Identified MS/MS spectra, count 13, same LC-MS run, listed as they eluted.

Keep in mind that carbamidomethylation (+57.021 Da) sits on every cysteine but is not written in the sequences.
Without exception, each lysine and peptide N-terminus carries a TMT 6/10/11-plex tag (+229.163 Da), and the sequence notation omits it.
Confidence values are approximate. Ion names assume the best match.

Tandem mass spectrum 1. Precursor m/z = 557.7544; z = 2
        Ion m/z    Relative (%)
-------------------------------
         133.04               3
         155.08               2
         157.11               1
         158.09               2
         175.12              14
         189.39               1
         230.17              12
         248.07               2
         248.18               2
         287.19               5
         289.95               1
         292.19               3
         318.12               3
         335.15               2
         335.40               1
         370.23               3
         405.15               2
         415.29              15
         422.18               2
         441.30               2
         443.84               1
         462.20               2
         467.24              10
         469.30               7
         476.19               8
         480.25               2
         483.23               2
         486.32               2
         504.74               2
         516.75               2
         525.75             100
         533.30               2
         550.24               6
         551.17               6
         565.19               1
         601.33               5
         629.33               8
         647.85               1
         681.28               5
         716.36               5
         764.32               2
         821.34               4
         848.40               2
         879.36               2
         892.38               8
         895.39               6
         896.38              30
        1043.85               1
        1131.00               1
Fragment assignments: 175.12 -> y1, 335.15 -> y2, 422.18 -> y3, 681.28 -> y5, 287.19 -> b1, 533.30 -> b3, 157.11 -> y1-H2O, 158.09 -> y1-NH3, 318.12 -> y2-NH3, 405.15 -> y3-NH3, 565.19 -> y4-NH3, 764.32 -> y6-CH4SO, 370.23 -> b2-CH4SO, 469.30 -> b3-CH4SO, 629.33 -> b4-CH4SO, 716.36 -> b5-CH4SO, 525.75 -> parent-CH4SO(2+), 133.04 -> imm(C(cam)), 230.17 -> intact tag
ID: GM(ox)VCSCR (prob. 0.90)

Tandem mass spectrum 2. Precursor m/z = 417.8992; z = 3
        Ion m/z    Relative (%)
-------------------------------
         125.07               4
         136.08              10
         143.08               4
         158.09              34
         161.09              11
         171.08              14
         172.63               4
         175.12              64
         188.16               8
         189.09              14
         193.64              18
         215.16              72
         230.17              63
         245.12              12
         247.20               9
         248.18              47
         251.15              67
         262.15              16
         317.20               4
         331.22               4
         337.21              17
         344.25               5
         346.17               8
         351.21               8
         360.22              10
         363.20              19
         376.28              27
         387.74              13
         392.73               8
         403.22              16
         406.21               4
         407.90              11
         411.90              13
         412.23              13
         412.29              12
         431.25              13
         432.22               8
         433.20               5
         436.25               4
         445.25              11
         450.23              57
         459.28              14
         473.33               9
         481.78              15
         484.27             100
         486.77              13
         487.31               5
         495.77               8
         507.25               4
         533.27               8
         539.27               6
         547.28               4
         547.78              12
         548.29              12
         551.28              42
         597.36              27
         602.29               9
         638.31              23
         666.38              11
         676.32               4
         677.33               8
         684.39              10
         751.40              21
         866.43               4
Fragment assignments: 175.12 -> y1, 262.15 -> y2, 363.20 -> y3, 450.23 -> y4, 551.28 -> y5, 638.31 -> y6, 751.40 -> y7, 866.43 -> y8, 193.64 -> b1(2+), 251.15 -> b2(2+), 351.21 -> b4(2+), 445.25 -> b6(2+), 495.77 -> b7(2+), 158.09 -> y1-NH3, 245.12 -> y2-NH3, 346.17 -> y3-NH3, 432.22 -> y4-H2O, 433.20 -> y4-NH3, 533.27 -> y5-H2O, 484.27 -> b2-NH3, 597.36 -> b3-NH3, 684.39 -> b4-NH3, 392.73 -> b5-H2O(2+), 436.25 -> b6-H2O(2+), 486.77 -> b7-H2O(2+), 411.90 -> parent-H2O(3+), 161.09 -> ST-CO internal, 171.08 -> ST-H2O internal, 189.09 -> ST internal, 230.17 -> intact tag, 412.23 -> parent-H2O(3+) isotope
ID: RDLSTSTSR (prob. 0.99)

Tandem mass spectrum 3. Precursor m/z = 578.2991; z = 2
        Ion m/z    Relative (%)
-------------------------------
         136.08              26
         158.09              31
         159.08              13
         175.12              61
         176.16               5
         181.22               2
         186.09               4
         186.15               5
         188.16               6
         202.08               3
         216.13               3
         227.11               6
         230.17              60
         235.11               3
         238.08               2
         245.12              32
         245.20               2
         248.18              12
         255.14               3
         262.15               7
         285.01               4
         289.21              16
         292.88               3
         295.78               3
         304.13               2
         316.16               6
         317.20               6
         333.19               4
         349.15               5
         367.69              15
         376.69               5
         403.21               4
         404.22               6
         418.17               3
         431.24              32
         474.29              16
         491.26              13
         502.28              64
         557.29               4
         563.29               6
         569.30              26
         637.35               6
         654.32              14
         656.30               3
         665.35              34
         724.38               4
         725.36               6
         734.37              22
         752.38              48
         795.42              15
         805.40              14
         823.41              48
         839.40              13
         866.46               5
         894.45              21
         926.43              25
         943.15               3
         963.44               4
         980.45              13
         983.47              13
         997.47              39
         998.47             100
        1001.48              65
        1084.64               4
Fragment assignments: 175.12 -> y1, 262.15 -> y2, 333.19 -> y3, 404.22 -> y4, 491.26 -> y5, 654.32 -> y6, 725.36 -> y7, 839.40 -> y8, 317.20 -> b1, 431.24 -> b2, 502.28 -> b3, 665.35 -> b4, 752.38 -> b5, 823.41 -> b6, 894.45 -> b7, 158.09 -> y1-NH3, 245.12 -> y2-NH3, 316.16 -> y3-NH3, 734.37 -> b5-H2O, 805.40 -> b6-H2O, 289.21 -> a1, 474.29 -> a3, 637.35 -> a4, 724.38 -> a5, 795.42 -> a6, 866.46 -> a7, 569.30 -> parent-H2O(2+), 159.08 -> SA internal, 186.09 -> NA internal, 235.11 -> AY internal, 349.15 -> NAY internal, 136.08 -> imm(Y), 230.17 -> intact tag
ID: SNAYSAASR (prob. 0.99)

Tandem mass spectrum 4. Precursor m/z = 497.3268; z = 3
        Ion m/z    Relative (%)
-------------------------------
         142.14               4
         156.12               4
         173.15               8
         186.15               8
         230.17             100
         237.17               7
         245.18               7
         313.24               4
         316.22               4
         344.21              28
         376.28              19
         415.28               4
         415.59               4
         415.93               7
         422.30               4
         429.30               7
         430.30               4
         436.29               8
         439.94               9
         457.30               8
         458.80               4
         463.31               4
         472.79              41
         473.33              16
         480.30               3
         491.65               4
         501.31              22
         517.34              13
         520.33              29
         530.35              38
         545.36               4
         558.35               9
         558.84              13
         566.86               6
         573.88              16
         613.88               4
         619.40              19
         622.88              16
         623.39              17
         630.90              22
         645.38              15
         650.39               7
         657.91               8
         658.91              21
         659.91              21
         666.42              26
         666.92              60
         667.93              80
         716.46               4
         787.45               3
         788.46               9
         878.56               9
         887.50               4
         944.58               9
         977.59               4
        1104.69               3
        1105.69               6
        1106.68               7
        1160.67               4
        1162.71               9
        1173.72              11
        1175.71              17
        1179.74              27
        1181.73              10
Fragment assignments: 376.28 -> y1, 463.31 -> y2, 520.33 -> y3, 619.40 -> y4, 517.34 -> y6(2+), 573.88 -> y7(2+), 344.21 -> b1, 457.30 -> b2, 436.29 -> b4(2+), 316.22 -> a1, 429.30 -> a2, 491.65 -> parent-NH3(3+), 230.17 -> intact tag
ID: NLGKVGSK (prob. 0.99)

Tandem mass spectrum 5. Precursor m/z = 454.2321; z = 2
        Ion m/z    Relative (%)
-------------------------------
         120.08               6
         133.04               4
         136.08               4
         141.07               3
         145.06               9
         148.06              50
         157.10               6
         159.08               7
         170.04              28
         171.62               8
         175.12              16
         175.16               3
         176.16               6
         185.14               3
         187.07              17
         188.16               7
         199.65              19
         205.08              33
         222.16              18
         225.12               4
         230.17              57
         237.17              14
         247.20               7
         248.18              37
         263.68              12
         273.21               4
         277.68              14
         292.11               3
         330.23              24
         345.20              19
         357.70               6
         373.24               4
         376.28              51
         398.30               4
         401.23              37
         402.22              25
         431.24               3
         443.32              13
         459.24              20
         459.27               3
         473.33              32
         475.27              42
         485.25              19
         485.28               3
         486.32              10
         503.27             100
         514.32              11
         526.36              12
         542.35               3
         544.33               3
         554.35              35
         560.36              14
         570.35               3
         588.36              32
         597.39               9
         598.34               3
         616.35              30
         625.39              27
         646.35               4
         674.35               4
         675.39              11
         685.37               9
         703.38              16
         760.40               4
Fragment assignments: 148.06 -> y1, 205.08 -> y2, 292.11 -> y3, 345.20 -> b1, 402.22 -> b2, 503.27 -> b3, 616.35 -> b4, 703.38 -> b5, 760.40 -> b6, 187.07 -> y2-H2O, 485.25 -> b3-H2O, 598.34 -> b4-H2O, 685.37 -> b5-H2O, 475.27 -> a3, 588.36 -> a4, 675.39 -> a5, 230.17 -> intact tag
ID: DGTLSGE (prob. 0.98)

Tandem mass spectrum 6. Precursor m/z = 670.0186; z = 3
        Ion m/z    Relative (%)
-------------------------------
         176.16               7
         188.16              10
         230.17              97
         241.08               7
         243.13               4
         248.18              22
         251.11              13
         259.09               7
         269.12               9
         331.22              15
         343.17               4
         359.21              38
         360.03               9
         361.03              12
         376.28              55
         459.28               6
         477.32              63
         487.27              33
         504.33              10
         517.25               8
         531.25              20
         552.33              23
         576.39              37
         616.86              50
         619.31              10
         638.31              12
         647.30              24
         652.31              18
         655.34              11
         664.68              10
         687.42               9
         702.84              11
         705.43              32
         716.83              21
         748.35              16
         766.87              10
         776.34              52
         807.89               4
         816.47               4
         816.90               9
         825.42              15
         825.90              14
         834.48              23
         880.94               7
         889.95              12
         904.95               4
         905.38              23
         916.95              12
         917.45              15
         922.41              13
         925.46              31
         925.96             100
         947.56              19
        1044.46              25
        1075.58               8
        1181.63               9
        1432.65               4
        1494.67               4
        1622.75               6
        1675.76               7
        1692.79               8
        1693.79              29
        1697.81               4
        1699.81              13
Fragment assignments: 376.28 -> y1, 477.32 -> y2, 576.39 -> y3, 705.43 -> y4, 834.48 -> y5, 947.56 -> y6, 552.33 -> y7(2+), 616.86 -> y8(2+), 825.42 -> y11(2+), 359.21 -> b1, 487.27 -> b2, 647.30 -> b3, 776.34 -> b4, 905.38 -> b5, 531.25 -> b6(2+), 652.31 -> b8(2+), 1432.65 -> b9, 716.83 -> b9(2+), 687.42 -> y4-H2O, 816.47 -> y5-H2O, 1044.46 -> b6-NH3, 807.89 -> b11-H2O(2+), 331.22 -> a1, 459.28 -> a2, 619.31 -> a3, 748.35 -> a4, 241.08 -> EE-H2O internal, 243.13 -> IE internal, 259.09 -> EE internal, 230.17 -> intact tag
ID: EQCEERIEEVTK (prob. 0.99)

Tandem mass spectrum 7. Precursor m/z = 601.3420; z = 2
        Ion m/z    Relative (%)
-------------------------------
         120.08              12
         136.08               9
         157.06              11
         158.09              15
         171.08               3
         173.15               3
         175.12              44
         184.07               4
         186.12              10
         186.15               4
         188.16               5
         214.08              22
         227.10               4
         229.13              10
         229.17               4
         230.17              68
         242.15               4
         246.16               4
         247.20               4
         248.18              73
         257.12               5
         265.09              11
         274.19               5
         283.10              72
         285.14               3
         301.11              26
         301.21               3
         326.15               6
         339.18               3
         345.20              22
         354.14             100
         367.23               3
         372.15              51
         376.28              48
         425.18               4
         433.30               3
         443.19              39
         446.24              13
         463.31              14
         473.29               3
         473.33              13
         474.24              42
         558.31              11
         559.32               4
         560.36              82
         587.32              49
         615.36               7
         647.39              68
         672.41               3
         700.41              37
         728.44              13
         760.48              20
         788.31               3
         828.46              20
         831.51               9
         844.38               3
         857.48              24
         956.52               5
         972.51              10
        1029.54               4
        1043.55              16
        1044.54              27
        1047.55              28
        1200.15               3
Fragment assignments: 175.12 -> y1, 246.16 -> y2, 615.36 -> y5, 728.44 -> y6, 857.48 -> y7, 345.20 -> b1, 474.24 -> b2, 587.32 -> b3, 700.41 -> b4, 828.46 -> b5, 956.52 -> b6, 158.09 -> y1-NH3, 229.13 -> y2-NH3, 446.24 -> a2, 559.32 -> a3, 672.41 -> a4, 230.17 -> intact tag
ID: DELLQQAR (prob. 0.99)

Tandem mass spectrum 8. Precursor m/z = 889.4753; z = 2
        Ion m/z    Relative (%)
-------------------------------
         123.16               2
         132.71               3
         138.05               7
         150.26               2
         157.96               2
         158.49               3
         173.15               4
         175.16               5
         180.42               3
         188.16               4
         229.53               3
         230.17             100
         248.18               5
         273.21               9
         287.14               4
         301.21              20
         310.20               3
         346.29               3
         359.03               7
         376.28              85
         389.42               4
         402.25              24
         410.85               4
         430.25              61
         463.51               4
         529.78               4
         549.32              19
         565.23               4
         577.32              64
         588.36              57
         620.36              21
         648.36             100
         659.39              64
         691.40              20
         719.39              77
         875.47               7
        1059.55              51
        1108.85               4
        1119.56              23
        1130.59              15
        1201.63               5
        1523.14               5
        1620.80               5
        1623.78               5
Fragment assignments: 376.28 -> y1, 588.36 -> y3, 659.39 -> y4, 875.47 -> y6, 1059.55 -> y8, 1130.59 -> y9, 1201.63 -> y10, 301.21 -> b1, 430.25 -> b2, 577.32 -> b3, 648.36 -> b4, 719.39 -> b5, 1119.56 -> b9, 273.21 -> a1, 402.25 -> a2, 549.32 -> a3, 620.36 -> a4, 691.40 -> a5, 230.17 -> intact tag
ID: AEFAAPSTDAPDK (prob. 0.99)

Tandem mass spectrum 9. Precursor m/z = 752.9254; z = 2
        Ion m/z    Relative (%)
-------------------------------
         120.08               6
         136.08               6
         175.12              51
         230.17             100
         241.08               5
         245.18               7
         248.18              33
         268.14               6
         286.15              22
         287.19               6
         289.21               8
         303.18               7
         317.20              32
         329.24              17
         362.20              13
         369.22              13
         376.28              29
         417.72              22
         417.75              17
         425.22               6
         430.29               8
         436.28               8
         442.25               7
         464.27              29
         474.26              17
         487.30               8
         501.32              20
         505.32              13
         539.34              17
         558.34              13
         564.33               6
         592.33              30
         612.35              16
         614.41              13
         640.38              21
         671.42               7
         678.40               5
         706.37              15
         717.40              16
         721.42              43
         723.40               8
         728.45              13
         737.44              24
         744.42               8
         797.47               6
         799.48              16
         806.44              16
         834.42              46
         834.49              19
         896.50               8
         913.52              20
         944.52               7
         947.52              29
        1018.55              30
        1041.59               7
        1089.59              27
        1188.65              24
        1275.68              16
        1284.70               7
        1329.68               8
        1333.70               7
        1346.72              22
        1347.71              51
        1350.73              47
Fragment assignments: 175.12 -> y1, 303.18 -> y2, 487.30 -> y4, 558.34 -> y5, 671.42 -> y6, 799.48 -> y7, 913.52 -> y8, 1041.59 -> y9, 1188.65 -> y10, 317.20 -> b1, 464.27 -> b2, 592.33 -> b3, 706.37 -> b4, 834.42 -> b5, 947.52 -> b6, 1018.55 -> b7, 1089.59 -> b8, 286.15 -> y2-NH3, 896.50 -> y8-NH3, 289.21 -> a1, 436.28 -> a2, 564.33 -> a3, 806.44 -> a5, 744.42 -> parent-NH3(2+), 120.08 -> imm(F), 230.17 -> intact tag
ID: SFQNQIAAIQR (prob. 0.99)

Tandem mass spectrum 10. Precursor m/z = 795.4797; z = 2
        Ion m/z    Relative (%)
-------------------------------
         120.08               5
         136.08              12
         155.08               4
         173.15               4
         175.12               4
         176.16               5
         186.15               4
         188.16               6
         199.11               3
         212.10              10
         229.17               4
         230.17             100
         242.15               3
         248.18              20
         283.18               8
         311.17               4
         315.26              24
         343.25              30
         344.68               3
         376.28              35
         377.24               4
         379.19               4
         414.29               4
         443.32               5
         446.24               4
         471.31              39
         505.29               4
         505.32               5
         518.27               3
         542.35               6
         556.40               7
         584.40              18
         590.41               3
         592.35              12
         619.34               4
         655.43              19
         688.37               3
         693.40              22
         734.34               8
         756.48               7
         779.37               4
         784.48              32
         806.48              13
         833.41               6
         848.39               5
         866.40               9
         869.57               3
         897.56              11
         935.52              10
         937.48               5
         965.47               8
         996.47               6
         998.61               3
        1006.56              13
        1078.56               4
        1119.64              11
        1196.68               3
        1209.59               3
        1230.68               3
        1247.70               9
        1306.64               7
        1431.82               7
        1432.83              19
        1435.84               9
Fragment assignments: 376.28 -> y1, 505.32 -> y2, 592.35 -> y3, 693.40 -> y4, 806.48 -> y5, 935.52 -> y6, 1006.56 -> y7, 1119.64 -> y8, 1247.70 -> y9, 343.25 -> b1, 471.31 -> b2, 584.40 -> b3, 655.43 -> b4, 784.48 -> b5, 897.56 -> b6, 998.61 -> b7, 1230.68 -> y9-NH3, 1196.68 -> b9-H2O, 315.26 -> a1, 443.32 -> a2, 556.40 -> a3, 756.48 -> a5, 869.57 -> a6, 242.15 -> QL internal, 230.17 -> intact tag
ID: IQLAEITSEK (prob. 0.99)

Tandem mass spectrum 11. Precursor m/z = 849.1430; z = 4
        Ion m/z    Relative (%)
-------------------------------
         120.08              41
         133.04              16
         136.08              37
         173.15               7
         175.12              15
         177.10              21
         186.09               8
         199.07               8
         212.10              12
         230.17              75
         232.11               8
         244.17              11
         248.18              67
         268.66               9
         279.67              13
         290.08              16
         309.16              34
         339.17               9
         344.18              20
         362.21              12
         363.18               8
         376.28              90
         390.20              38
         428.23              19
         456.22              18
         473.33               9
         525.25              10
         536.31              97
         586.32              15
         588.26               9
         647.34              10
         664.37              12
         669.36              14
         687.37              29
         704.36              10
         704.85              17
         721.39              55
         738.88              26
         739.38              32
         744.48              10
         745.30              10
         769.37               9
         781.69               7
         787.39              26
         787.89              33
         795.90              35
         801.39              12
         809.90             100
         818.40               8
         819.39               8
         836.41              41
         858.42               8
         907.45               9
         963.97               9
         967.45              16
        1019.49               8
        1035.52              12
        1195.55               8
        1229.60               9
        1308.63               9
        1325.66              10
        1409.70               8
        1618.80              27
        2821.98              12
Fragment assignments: 376.28 -> y1, 536.31 -> y2, 268.66 -> y2(2+), 664.37 -> y3, 721.39 -> y4, 836.41 -> y5, 967.45 -> y6, 390.20 -> b1, 586.32 -> b3, 687.37 -> b4, 907.45 -> b6, 1035.52 -> b7, 1195.55 -> b8, 1308.63 -> b9, 647.34 -> y3-NH3, 704.36 -> y4-NH3, 818.40 -> y5-H2O, 819.39 -> y5-NH3, 669.36 -> b4-H2O, 1618.80 -> b12-CH4SO, 362.21 -> a1, 186.09 -> GQ internal, 212.10 -> NP internal, 290.08 -> CE internal, 309.16 -> NPP internal, 456.22 -> PPNF internal, 745.30 -> PPNFCE internal, 120.08 -> imm(F), 133.04 -> imm(C(cam)), 136.08 -> imm(Y), 230.17 -> intact tag
ID: CPVTYGQCLM(ox)LNPPNFCEMDGQCK (prob. 0.90)

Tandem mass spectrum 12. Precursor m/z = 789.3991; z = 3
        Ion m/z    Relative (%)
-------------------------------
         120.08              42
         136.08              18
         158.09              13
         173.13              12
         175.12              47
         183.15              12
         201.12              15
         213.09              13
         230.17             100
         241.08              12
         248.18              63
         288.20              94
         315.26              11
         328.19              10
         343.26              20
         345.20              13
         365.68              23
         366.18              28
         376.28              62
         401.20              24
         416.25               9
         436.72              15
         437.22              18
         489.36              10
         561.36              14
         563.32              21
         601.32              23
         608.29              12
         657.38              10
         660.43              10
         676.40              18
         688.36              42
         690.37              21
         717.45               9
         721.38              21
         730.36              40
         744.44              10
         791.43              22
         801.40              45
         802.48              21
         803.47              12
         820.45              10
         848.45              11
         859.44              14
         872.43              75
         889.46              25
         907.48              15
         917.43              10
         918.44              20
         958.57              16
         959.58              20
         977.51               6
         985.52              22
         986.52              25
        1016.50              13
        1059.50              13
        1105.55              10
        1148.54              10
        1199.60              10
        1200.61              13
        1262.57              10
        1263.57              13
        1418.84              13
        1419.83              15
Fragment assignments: 175.12 -> y1, 859.44 -> y7, 1059.50 -> y9, 730.36 -> y13(2+), 608.29 -> b4, 721.38 -> b5, 820.45 -> b6, 907.48 -> b7, 158.09 -> y1-NH3, 657.38 -> b5-CH4SO, 889.46 -> b7-H2O, 120.08 -> imm(F), 136.08 -> imm(Y), 230.17 -> intact tag
ID: M(ox)GSSLVSIESAAESSFLSYR (prob. 0.90)

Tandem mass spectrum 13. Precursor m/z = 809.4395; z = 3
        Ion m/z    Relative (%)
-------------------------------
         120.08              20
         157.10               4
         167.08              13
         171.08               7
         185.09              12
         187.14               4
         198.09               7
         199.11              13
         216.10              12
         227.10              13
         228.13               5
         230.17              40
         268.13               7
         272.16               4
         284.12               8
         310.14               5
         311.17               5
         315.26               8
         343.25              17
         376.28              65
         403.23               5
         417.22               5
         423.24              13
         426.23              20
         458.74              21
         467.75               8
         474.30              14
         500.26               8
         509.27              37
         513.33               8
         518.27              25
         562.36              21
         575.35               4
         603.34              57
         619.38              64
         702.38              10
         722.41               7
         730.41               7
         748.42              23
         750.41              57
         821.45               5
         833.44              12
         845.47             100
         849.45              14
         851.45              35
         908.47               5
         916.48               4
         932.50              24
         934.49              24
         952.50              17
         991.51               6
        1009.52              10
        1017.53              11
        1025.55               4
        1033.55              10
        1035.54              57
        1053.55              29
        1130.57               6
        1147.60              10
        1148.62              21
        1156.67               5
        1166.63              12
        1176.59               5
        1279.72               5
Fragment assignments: 376.28 -> y1, 562.36 -> y2, 619.38 -> y3, 748.42 -> y4, 845.47 -> y5, 423.24 -> y5(2+), 932.50 -> y6, 1033.55 -> y7, 1147.60 -> y8, 343.25 -> b1, 474.30 -> b2, 603.34 -> b3, 750.41 -> b4, 851.45 -> b5, 952.50 -> b6, 1053.55 -> b7, 1166.63 -> b8, 1279.72 -> b9, 730.41 -> y4-H2O, 1130.57 -> y8-NH3, 833.44 -> b5-H2O, 934.49 -> b6-H2O, 1035.54 -> b7-H2O, 1148.62 -> b8-H2O, 315.26 -> a1, 722.41 -> a4, 1025.55 -> a7, 157.10 -> SP-CO internal, 167.08 -> SP-H2O internal, 185.09 -> SP internal, 198.09 -> NT-H2O internal, 199.11 -> PE-CO internal, 216.10 -> NT internal, 227.10 -> PE internal, 228.13 -> LN internal, 284.12 -> PEG internal, 120.08 -> imm(F), 230.17 -> intact tag
ID: IMEFTTTLLNTSPEGWK (prob. 0.99)

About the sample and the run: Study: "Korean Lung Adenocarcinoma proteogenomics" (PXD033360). Biological source: Homo sapiens. The sample: material: lung tissue; clinical group: never-smoker lung adenocarcinoma without EGFR or ALK alteration; extract: tryptic peptides, high-pH reversed-phase fraction, global proteome; fraction: 2. Digest: trypsin. The instrument in this experiment was Q Exactive; ions were fragmented by HCD.